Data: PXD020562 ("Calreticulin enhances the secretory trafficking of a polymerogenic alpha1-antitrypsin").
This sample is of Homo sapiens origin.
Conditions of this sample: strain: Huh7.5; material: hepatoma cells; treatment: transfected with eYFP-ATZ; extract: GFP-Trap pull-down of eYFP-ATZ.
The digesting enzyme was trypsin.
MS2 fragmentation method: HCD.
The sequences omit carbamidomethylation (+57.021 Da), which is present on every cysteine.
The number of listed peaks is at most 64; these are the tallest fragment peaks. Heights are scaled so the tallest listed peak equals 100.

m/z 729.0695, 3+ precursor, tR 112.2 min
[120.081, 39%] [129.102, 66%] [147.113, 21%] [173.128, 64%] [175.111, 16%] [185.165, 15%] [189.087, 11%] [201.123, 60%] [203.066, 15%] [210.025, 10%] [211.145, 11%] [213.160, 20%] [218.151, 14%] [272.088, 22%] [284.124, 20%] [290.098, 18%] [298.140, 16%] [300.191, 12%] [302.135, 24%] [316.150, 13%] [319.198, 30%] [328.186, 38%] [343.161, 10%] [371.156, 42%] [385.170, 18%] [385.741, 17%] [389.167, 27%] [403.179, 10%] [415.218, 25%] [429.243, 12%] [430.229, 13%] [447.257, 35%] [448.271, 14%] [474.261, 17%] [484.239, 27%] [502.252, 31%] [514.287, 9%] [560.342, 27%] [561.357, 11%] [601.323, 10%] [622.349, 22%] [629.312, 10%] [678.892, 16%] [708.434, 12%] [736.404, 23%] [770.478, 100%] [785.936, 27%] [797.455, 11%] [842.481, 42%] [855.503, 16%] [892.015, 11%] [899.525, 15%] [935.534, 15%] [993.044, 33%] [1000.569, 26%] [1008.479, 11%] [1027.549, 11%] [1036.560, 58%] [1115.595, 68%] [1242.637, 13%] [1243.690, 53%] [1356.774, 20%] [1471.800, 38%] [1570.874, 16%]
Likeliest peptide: ISDSVLVDIKDTEPLIQTAK (0.99)
Molecular formula: C96H165N23O34 | Monoisotopic mass: 2184.1889 Da | Error: -1.0 ppm | Explained intensity: 83% | Backbone bonds with an ion: 18 of 19 | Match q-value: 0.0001 | Protein match: T-complex protein 1 subunit epsilon (CCT5, P48643) | Residues: 151-170 | Taxon: Homo sapiens | Observed mass: 2184.187 Da
What each peak is: 147.113 [y1+], 218.151 [y2+], 319.198 [y3+], 447.257 [y4+], 560.342 [y5+], 770.478 [y7+], 385.741 [y7++], 899.525 [y8+], 1000.569 [y9+], 1115.595 [y10+], 1243.690 [y11+], 622.349 [y11++], 1356.774 [y12+], 678.892 [y12++], 1471.800 [y13+], 736.404 [y13++], 1570.874 [y14+], 785.936 [y14++], 842.481 [y15++], 892.015 [y16++], 935.534 [y17++], 993.044 [y18++], 1036.560 [y19++], 201.123 [b2+], 316.150 [b3+], 403.179 [b4+], 502.252 [b5+], 129.102 [y1-H2O+], 429.243 [y4-H2O+], 430.229 [y4-NH3+], 1027.549 [y19-H2O++], 298.140 [b3-H2O+], 385.170 [b4-H2O+], 484.239 [b5-H2O+], 173.128 [a2+], 185.165 [internal VL-CO], 203.066 [internal SD], 211.145 [internal PL], 213.160 [internal VL], 272.088 [internal SDS-H2O], 284.124 [internal DSV-H2O], 290.098 [internal SDS], 300.191 [internal SVL], 302.135 [internal DSV], 328.186 [internal LVD], 389.167 [internal SDSV], 415.218 [internal DSVL]